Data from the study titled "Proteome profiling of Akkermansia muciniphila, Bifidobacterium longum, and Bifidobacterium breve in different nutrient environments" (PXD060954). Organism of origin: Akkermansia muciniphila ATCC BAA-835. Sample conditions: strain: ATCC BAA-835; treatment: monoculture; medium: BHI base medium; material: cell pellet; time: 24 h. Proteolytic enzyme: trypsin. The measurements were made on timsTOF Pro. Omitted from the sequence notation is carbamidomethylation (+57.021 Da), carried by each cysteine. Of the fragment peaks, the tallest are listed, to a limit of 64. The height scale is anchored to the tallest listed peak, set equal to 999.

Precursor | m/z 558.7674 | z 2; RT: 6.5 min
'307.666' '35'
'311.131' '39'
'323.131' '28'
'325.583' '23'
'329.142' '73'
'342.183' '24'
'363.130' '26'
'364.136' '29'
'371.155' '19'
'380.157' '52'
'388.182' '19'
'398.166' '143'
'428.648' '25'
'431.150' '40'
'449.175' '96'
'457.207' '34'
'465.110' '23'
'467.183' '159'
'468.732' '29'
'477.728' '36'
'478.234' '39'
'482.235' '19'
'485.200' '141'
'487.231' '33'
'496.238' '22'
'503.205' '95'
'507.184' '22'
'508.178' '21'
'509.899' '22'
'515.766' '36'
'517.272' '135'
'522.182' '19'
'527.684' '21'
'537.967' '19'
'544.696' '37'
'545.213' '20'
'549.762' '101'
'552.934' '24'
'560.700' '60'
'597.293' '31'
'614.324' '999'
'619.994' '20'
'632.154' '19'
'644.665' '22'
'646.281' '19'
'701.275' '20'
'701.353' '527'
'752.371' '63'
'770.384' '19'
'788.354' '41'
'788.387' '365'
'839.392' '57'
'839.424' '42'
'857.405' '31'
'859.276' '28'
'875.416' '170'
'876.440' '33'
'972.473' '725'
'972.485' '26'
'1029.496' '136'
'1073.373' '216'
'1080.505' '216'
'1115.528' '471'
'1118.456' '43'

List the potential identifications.
SGPSSSPPSSAR
Probability: 0.99
Alternative assignments: none found

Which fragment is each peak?
y5	517.272
y6	614.324
y6²⁺	307.666
y7	701.353
y8	788.387
y9	875.416
y10	972.473
y11	1029.496
b4	329.142
b6	503.205
y6-NH3	597.293
y7-H2O²⁺	342.183
y8-H2O	770.384
y9-H2O	857.405
y10-H2O²⁺	477.728
y10-NH3²⁺	478.234
b4-H2O	311.131
b5-H2O	398.166
b6-H2O	485.200
p-H2O²⁺	549.762

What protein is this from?
Uncharacterized protein (Amuc_2141, B2UPS1), residues 146 to 157.

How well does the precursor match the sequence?
Computed m/z 558.7676, giving -0.4 ppm error.